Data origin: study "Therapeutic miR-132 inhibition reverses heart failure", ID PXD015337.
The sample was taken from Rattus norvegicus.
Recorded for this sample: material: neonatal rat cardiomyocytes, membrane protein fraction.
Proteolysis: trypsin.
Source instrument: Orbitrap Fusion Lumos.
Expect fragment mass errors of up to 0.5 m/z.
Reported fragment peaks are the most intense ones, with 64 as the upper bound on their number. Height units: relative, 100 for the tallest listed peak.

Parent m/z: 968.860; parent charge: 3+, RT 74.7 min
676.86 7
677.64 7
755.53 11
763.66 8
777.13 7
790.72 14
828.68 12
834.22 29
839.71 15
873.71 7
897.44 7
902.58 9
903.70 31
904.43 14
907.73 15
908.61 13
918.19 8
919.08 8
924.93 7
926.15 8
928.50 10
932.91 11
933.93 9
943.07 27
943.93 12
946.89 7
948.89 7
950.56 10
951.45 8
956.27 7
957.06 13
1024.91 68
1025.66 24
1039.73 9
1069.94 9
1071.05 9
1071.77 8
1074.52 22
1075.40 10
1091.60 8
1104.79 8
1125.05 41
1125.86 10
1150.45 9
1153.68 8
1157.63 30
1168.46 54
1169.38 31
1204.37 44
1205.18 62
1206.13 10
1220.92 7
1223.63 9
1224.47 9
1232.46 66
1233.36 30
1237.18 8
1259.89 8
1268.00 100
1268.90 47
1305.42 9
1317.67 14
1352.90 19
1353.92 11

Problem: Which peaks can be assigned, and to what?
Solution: 676.86 y14++; 777.13 b15++; 790.72 y16++; 828.68 y8; 834.22 y17++; 902.58 y27+++; 907.73 y18++; 943.07 y19++; 1024.91 y20++; 1071.77 y11; 1074.52 y21++ or b11-NH3; 1091.60 b11; 1125.05 y22++; 1168.46 y23++; 1232.46 y24++; 1237.18 b25++; 1268.00 y25++; 1317.67 y26++; 1352.90 y14 or y27++

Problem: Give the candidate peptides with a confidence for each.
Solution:
  LSAVAQSTVYAFSARPLAGGEPVSLGSLR (0.99)

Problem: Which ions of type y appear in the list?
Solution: y8, y11, y14, y16, y17, y18, y19, y20, y22, y23, y24, y25, y26 and y27.

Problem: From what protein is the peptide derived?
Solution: Glutathione peroxidase 1 (Gpx1, P04041), residues 6 to 34.